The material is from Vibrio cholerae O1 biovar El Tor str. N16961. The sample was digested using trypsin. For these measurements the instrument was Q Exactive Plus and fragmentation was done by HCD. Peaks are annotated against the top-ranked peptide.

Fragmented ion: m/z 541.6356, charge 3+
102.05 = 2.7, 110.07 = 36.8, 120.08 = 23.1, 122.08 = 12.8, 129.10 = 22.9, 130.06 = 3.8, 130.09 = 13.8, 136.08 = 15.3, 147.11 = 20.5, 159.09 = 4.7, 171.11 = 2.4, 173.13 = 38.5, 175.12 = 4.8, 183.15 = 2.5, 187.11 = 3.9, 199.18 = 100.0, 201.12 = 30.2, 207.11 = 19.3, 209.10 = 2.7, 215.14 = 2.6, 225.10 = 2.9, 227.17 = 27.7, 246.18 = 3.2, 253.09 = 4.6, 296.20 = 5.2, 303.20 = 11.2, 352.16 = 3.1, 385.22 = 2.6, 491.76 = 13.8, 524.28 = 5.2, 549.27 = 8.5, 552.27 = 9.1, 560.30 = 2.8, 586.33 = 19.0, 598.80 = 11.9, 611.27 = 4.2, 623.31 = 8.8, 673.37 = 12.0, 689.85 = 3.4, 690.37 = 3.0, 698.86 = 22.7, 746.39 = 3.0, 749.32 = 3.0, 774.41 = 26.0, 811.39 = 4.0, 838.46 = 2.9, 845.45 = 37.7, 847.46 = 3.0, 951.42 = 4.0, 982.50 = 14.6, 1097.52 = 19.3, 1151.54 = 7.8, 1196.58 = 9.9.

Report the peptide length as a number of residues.
The peptide has 15 residues.

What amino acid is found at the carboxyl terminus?
K, lysine.

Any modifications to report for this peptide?
No modifications to list.

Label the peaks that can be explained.
y1 147.11
y2 246.18
y3 303.20
y5 586.33
y6 673.37
y7 774.41
y8 845.45
y9 982.50
y9++ 491.76
y10 1097.52
y10++ 549.27
y11++ 598.80
y13++ 698.86
b2 227.17
y1-H2O 129.10
y1-NH3 130.09
y13-H2O++ 689.85
y14-H2O++ 746.39
b3-H2O 296.20
a2 199.18
internal LS-CO 173.13
internal LS 201.12
internal HA 209.10
internal DH-CO 225.10
internal DH 253.09
internal VDH 352.16
imm H 110.07
imm W 159.09

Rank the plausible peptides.
- LLSIVDHATSPWGVK - 0.99